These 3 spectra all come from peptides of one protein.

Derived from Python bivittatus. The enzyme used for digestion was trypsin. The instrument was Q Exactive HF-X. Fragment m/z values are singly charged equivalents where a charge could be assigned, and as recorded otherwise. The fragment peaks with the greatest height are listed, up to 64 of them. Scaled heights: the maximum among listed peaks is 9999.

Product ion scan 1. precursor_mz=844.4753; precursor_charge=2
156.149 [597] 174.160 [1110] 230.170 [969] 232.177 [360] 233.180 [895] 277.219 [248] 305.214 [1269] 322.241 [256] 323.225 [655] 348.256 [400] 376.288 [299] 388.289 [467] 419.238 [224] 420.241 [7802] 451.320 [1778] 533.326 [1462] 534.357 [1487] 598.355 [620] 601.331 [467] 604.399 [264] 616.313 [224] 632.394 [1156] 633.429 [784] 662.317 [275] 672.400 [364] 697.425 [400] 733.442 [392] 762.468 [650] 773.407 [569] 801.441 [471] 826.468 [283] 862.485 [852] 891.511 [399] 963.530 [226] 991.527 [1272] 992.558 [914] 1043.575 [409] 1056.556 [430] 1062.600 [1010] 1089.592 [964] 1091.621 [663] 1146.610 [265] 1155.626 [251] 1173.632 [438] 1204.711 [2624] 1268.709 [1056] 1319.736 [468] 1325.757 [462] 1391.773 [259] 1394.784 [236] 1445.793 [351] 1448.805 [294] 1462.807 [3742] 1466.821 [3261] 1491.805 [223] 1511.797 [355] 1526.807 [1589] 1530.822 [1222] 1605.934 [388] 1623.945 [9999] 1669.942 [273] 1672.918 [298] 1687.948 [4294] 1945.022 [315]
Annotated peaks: {"y1 +K[+304.2071]": 451.320, "y2 +M[+15.9949]": 598.355, "y3 +V": 697.425, "y4 +E": 826.468, "y6 +TE": 1056.556, "y7 +V": 1155.626, "y8 +L": 1268.709, "b1 +[+304.2071]-N[+0.9840]": 420.241, "b2 +L": 533.326, "b3 +V": 632.394, "b4 +T": 733.442, "b5 +E": 862.485, "b6 +E": 991.527, "y2-64": 534.357, "y3-64": 633.429, "y4-64": 762.468, "y5-64": 891.511, "y6-64": 992.558, "y7-64": 1091.621, "y8-64": 1204.711, "b8-64": 1173.632, "a3": 604.399, "a6": 963.530, "precursor": 1687.948, "tag ion": 305.214}
Leading candidate: [+304.2071]-N[+0.9840]LVTEEVM[+15.9949]K[+304.2071]
Probability correct: 0.99
Could also be: none found

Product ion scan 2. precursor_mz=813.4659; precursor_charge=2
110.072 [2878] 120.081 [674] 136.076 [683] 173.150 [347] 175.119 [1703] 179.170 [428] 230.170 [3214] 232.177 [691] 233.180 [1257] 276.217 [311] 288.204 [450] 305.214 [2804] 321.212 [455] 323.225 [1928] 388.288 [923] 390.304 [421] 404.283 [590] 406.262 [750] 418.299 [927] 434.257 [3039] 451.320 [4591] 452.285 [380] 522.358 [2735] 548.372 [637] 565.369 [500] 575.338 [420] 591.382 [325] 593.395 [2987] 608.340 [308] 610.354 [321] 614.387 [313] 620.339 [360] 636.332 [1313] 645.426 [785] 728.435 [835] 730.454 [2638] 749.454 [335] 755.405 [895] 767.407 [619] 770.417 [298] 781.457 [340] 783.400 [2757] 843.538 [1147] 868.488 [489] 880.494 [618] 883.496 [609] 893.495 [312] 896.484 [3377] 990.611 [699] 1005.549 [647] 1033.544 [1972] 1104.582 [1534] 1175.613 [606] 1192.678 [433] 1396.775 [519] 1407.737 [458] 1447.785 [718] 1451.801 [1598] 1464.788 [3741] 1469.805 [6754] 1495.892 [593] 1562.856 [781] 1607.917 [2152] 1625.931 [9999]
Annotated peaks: {"y1 +K[+304.2071]": 451.320, "y2 +A": 522.358, "y3 +A": 593.395, "y4 +H": 730.454, "y5 +L": 843.538, "y6 +F": 990.611, "y7 +W[+15.9949]": 1192.678, "b1 +[+304.2071]-E": 434.257, "b2 +W[+15.9949]": 636.332, "b3 +F": 783.400, "b4 +L": 896.484, "b5 +H": 1033.544, "b6 +A": 1104.582, "b7 +A": 1175.613, "a1": 406.262, "a2": 608.340, "a3": 755.405, "a4": 868.488, "a5": 1005.549, "precursor": 1625.931, "imm(H)": 110.072, "imm(F)": 120.081, "tag ion": 305.214}
Leading candidate: [+304.2071]-EW[+15.9949]FLHAAK[+304.2071]
Probability correct: 0.90
Could also be: none found

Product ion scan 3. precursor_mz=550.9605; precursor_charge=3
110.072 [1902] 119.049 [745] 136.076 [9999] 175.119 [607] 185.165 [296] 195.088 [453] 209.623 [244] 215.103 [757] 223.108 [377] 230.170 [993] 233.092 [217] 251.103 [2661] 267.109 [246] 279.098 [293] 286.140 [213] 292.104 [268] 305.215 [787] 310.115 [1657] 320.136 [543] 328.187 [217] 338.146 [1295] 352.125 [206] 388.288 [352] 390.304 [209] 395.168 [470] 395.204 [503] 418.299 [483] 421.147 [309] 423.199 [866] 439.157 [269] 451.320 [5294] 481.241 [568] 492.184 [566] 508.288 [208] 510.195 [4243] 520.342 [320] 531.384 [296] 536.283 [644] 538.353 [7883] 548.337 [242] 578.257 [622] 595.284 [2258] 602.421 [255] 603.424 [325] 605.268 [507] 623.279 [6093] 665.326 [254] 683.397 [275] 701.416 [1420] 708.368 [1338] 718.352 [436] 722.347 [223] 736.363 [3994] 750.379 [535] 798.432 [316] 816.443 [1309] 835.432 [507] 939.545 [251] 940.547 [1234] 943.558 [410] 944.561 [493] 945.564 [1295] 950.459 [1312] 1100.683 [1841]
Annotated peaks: {"y1 +K[+304.2071]": 451.320, "y2 +S": 538.353, "y3 +Y": 701.416, "y4 +D": 816.443, "b3 +AEH": 338.146, "b4 +G": 395.168, "b5 +D": 510.195, "b6 +I": 623.279, "b7 +L": 736.363, "b8 +V": 835.432, "b9 +D": 950.459, "y2-18": 520.342, "y4-18": 798.432, "b3-18": 320.136, "b5-18": 492.184, "b6-18": 605.268, "b7-18": 718.352, "a6": 595.284, "a7": 708.368, "int. HG": 195.088, "int. VD": 215.103, "int. YS-28": 223.108, "int. YS-18": 233.092, "int. YS": 251.103, "int. EH": 267.109, "int. DY": 279.098, "int. GDI": 286.140, "int. HGD": 310.115, "int. LVD": 328.187, "int. HGDI": 423.199, "int. EHGD": 439.157, "imm(H)": 110.072, "imm(Y)": 136.076, "tag ion": 305.215}
Leading candidate: AEHGDILVDYSK[+304.2071]
Probability correct: 0.99
Could also be: none found

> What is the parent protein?
Glucose-6-phosphate isomerase (GPI, A0A9F2WK37).

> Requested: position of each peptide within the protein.
AEHGDILVDYSK (19-30), NLVTEEVMK (31-39), EWFLHAAK (200-207).

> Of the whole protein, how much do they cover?
Together they cover 29 out of 527 residues (6%).